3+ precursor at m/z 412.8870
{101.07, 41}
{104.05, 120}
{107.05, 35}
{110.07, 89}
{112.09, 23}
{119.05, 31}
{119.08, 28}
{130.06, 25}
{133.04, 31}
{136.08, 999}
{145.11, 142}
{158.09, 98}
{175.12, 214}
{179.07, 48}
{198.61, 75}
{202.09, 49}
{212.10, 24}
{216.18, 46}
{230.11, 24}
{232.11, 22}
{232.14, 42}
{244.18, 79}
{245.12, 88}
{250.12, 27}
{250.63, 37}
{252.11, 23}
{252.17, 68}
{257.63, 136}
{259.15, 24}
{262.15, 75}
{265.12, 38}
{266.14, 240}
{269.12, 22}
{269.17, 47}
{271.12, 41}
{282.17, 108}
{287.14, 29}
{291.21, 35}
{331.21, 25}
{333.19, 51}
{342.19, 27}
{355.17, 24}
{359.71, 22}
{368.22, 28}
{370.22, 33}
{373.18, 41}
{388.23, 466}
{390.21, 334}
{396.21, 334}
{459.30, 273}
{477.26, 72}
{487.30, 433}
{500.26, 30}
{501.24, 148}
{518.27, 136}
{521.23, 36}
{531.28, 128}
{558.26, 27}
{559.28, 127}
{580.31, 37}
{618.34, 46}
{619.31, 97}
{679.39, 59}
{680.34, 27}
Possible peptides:
1. (+144.10)-VSGVMTQGASR (confidence 99%)
Monoisotopic mass: 1235.6414 Da; Backbone bonds with an ion: 10 of 10; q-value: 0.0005; Observed mass: 1235.639 Da; Order not shown by the fragments: none
Peaks accounted for: 101.07 [Imm-Q], 104.05 [Imm-M], 112.09 [Imm-R-NH3], 145.11 [whole tag], 158.09 [y1-NH3], 175.12 [y1], 212.10 [int. TQ-H2O], 216.18 [a1], 230.11 [int. TQ], 244.18 [b1], 245.12 [y2-NH3], 250.63 [y5-H2O++], 262.15 [y2], 269.12 [int. TQG-H2O], 287.14 [int. TQG], 331.21 [b2], 333.19 [y3], 370.22 [b3-H2O], 373.18 [y4-NH3], 388.23 [b3], 390.21 [y4], 459.30 [a4], 487.30 [b4], 500.26 [y5-H2O], 501.24 [y5-NH3], 518.27 [y5], 618.34 [b5], 619.31 [y6]

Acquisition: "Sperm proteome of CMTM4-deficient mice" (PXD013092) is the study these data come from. Derived from Mus musculus. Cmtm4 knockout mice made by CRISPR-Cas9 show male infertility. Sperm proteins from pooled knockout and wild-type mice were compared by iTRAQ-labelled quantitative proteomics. Experimental condition: material: sperm; itraq mix: Cmtm4 knockout and wild type. Protease used: trypsin. Spectra from Q Exactive.